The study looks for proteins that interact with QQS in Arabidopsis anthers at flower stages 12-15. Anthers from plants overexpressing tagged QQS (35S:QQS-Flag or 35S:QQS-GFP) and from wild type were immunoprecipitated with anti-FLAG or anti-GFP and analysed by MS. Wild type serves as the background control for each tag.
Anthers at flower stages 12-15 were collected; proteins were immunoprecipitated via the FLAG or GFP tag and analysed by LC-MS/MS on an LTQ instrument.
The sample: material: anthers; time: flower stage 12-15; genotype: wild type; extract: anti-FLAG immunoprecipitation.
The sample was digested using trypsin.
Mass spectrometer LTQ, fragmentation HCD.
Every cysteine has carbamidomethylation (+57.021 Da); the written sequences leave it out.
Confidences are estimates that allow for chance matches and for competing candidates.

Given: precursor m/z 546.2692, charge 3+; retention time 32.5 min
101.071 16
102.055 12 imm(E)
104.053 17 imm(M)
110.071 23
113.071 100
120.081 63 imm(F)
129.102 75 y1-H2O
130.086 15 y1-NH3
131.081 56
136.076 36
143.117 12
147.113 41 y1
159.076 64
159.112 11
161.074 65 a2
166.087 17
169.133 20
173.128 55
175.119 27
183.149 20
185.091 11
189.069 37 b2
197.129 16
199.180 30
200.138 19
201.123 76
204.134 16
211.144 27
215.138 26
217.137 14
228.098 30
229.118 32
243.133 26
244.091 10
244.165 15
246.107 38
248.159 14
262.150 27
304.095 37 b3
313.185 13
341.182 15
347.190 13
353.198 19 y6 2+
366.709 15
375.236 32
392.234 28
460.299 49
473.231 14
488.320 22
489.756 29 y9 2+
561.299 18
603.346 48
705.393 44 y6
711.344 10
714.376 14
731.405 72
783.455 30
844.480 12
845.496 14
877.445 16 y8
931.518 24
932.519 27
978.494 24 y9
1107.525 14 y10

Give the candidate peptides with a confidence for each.
GMDIIETGDPDAFKK, 0.99

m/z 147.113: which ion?
The peak at m/z 147.113 is y1: the last residue (K), charge 1+.

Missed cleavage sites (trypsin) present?
The chain stayed uncut after K14, which makes 1.

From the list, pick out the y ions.
y1, y6, y8, y9 and y10.

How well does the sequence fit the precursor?
The error is +2.7 ppm relative to the theoretical m/z of 546.2678.